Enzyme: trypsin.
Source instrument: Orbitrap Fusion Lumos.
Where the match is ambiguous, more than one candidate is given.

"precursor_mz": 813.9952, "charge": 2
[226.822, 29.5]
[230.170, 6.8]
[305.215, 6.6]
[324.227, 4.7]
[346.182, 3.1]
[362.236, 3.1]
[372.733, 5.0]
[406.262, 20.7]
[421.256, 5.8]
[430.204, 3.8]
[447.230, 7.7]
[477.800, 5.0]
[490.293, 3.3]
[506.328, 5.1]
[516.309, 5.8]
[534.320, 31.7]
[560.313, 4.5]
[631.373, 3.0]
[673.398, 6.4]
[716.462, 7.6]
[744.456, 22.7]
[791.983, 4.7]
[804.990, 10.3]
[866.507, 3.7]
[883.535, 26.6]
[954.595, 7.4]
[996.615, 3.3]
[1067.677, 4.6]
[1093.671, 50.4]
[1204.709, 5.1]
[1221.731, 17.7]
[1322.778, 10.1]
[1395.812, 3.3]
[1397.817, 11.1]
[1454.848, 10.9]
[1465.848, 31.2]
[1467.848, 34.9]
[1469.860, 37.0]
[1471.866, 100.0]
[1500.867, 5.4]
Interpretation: [+304.2071]-TQPLPILITGGGR [99%]
Chemical formula: C67[13C]7H128N18[15N]2O20; Calculated mass: 1625.9789 Da; Precursor error: -1.9 ppm; Bonds covered: 8 of 12
Fragment assignments: 305.22: whole tag, 324.23: int LPI, 346.18: y4, 406.26: b1, 430.20: y5-NH3, 447.23: y5, 506.33: a2, 516.31: b2-H2O, 534.32: b2, 560.31: y6, 631.37: b3, 673.40: y7, 716.46: a4, 744.46: b4, 804.99: precursor-H2O++, 866.51: y9-NH3, 883.54: y9, 954.60: b6, 996.62: y10, 1067.68: b7, 1093.67: y11, 1204.71: y12-NH3, 1221.73: y12